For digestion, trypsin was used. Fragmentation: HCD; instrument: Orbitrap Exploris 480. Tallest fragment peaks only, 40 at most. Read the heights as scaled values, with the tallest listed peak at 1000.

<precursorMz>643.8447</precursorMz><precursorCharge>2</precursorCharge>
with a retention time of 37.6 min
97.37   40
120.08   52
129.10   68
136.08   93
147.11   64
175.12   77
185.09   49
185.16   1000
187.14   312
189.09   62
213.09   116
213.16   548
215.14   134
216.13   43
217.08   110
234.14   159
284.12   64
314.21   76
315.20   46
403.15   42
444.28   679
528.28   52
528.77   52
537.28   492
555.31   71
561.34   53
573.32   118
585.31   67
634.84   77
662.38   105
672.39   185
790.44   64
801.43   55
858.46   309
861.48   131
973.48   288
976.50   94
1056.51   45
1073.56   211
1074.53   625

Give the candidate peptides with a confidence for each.
1. VLTDGEVEPLSK - confident

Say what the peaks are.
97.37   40 ?
120.08   52 ?
129.10   68 y1-H2O
136.08   93 ?
147.11   64 y1
175.12   77 ?
185.09   49 ?
185.16   1000 a2
187.14   312 ?
189.09   62 internal-TD-CO
213.09   116 ?
213.16   548 b2
215.14   134 ?
216.13   43 y2-H2O
217.08   110 internal-TD
234.14   159 y2
284.12   64 ?
314.21   76 b3
315.20   46 ?
403.15   42 internal-TDGE
444.28   679 y4
528.28   52 ?
528.77   52 ?
537.28   492 ?
555.31   71 y5-H2O
561.34   53 ?
573.32   118 y5
585.31   67 y11-H2O++
634.84   77 precursor-H2O++
662.38   105 ?
672.39   185 y6
790.44   64 ?
801.43   55 y7
858.46   309 y8
861.48   131 ?
973.48   288 y9
976.50   94 ?
1056.51   45 y10-H2O
1073.56   211 ?
1074.53   625 y10
Apparently also in the isolation window: TLPDAQTVTSVR/2 at m/z 644.35, with y1 = 175.12 | b2 = 215.14 | y5 = 561.34 | y6 = 662.38 | y7 = 790.44 | y8 = 861.48 | y9 = 976.50 | y10 = 1073.56